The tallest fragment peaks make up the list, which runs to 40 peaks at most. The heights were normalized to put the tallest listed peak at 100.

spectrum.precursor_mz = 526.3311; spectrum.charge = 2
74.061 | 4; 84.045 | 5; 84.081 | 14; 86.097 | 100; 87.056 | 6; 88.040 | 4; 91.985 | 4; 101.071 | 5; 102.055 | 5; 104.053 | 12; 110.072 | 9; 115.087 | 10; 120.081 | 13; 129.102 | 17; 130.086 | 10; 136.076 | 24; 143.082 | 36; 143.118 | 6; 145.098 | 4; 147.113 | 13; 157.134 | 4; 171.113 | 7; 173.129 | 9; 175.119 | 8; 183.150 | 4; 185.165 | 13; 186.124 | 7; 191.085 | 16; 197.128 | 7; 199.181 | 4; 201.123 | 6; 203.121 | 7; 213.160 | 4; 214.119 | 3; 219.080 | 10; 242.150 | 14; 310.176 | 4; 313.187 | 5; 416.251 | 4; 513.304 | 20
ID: AAVALIPPTAK [0.99]
Modified residues: none | Mass error: +3.7 ppm | Share of listed intensity explained: 59% | Bonds covered: 6 of 10 | Neutral mass: 1050.648 Da | Order not shown by the fragments: P8-A10
Ion assignments:
74.061 | 4 [T immonium]; 84.045 | 5 [?]; 84.081 | 14 [K-NH3 immonium]; 86.097 | 100 [L/I immonium]; 87.056 | 6 [?]; 88.040 | 4 [?]; 91.985 | 4 [?]; 101.071 | 5 [?]; 102.055 | 5 [?]; 104.053 | 12 [?]; 110.072 | 9 [?]; 115.087 | 10 [a2]; 120.081 | 13 [?]; 129.102 | 17 [y1-H2O]; 130.086 | 10 [y1-NH3]; 136.076 | 24 [?]; 143.082 | 36 [b2]; 143.118 | 6 [int. AV-CO]; 145.098 | 4 [?]; 147.113 | 13 [y1]; 157.134 | 4 [?]; 171.113 | 7 [int. AV]; 173.129 | 9 [?]; 175.119 | 8 [?]; 183.150 | 4 [?]; 185.165 | 13 [?]; 186.124 | 7 [?]; 191.085 | 16 [?]; 197.128 | 7 [?]; 199.181 | 4 [?]; 201.123 | 6 [y2-NH3]; 203.121 | 7 [?]; 213.160 | 4 [?]; 214.119 | 3 [?]; 219.080 | 10 [?]; 242.150 | 14 [b3]; 310.176 | 4 [?]; 313.187 | 5 [b4]; 416.251 | 4 [y4]; 513.304 | 20 [y5]

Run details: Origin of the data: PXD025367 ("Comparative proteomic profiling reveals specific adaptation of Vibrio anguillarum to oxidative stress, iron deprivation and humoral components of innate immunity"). Source species: Vibrio anguillarum. Digestion was done with trypsin. The spectra come from Q Exactive, and fragmentation was by HCD.